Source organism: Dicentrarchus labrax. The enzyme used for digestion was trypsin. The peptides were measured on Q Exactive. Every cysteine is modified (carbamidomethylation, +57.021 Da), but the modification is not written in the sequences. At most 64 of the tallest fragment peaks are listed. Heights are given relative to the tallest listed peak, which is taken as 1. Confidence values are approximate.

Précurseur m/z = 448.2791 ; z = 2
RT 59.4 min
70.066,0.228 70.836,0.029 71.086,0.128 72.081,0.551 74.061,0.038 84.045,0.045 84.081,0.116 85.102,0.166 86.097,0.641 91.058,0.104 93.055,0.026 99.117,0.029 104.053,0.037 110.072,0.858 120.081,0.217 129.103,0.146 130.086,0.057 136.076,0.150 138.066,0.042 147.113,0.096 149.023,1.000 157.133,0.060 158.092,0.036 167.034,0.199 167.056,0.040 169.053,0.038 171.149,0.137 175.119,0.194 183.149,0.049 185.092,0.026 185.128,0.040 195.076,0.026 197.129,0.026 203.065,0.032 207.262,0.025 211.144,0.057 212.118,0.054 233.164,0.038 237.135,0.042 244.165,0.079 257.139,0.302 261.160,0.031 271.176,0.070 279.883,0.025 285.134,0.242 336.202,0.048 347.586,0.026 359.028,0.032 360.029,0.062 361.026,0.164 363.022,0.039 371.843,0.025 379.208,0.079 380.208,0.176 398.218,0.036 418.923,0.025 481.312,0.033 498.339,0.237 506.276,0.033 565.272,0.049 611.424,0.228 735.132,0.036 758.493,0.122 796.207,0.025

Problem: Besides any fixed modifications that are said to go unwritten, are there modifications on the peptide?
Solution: No.

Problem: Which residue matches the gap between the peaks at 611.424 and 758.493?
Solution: The observed gap, 147.069, agrees with the residue mass of phenylalanine (F), 147.068.

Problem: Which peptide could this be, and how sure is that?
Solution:
#1 HFLPIIR [strong]

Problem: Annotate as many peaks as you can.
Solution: y1 +R (175.119) | y4 +PII (498.339) | y5 +L (611.424) | y6 +F (758.493) | b2 +HF (285.134) | b3 +L (398.218) | y1-NH3 (158.092) | y2-NH3 (271.176) | y4-NH3 (481.312) | b3-H2O (380.208) | a2 (257.139) | int LP-CO (183.149) | int LP (211.144) | int FL-CO (233.164) | int FL (261.160) | imm. P (70.066) | imm. L/I (86.097) | imm. H (110.072) | imm. F (120.081)

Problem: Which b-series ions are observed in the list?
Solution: b2 and b3.

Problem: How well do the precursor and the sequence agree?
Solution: Calculated m/z: 448.2793; error: -0.3 ppm.

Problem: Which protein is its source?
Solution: carbonyl reductase (NADPH) (cbr1, A0A1L2DSA5), residues 122 to 128.

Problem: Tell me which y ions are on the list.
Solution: y1, y4, y5 and y6.